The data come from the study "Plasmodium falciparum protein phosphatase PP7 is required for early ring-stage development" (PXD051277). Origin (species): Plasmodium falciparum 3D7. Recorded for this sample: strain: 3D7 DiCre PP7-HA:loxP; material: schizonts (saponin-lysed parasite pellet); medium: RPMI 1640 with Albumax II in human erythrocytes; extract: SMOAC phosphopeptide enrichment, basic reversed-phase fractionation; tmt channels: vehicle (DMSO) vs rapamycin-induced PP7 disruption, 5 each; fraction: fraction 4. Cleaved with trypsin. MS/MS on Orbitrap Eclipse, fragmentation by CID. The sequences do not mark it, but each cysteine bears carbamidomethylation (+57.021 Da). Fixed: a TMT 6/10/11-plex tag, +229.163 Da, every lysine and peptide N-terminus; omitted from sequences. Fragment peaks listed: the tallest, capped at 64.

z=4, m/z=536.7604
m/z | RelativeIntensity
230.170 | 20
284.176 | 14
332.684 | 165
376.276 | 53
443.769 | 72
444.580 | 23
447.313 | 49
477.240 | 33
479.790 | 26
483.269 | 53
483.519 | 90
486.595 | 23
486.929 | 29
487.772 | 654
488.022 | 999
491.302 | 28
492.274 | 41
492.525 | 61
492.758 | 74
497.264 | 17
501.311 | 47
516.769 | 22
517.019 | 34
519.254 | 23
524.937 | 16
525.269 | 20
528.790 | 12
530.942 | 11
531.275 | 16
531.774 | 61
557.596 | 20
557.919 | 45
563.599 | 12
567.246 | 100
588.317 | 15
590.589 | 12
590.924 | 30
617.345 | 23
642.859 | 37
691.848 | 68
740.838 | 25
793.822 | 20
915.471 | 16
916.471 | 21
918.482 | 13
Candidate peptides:
* RYDSIES[Phospho]LRGS[Phospho]DK (confidence 98%)
Mods: phosphorylation on S7 and phosphorylation on S11
Molecular formula: C79[13C]8H146N22[15N]2O34P2
Calculated mass: 2143.0118 Da
Bond coverage: 6 of 12
Taxon: Plasmodium falciparum
Precursor neutral mass: 2143.012 Da
Assigned peaks:
* 332.684 = b3(2+)
* 567.246 = y7-H2O(2+)
* 492.758 = y6(2+)
* 443.769 = y6-H3PO4(2+)
* 691.848 = y10-H3PO4(2+)
* 531.774 = b7-H3PO4(2+)
* 376.276 = y1
* 477.240 = b9(3+)
* 491.302 = y2
* 740.838 = y10(2+)
* 617.345 = y4-H3PO4
* 230.170 = whole tag
* 497.264 = b6(2+)
* 588.317 = b8-H3PO4(2+)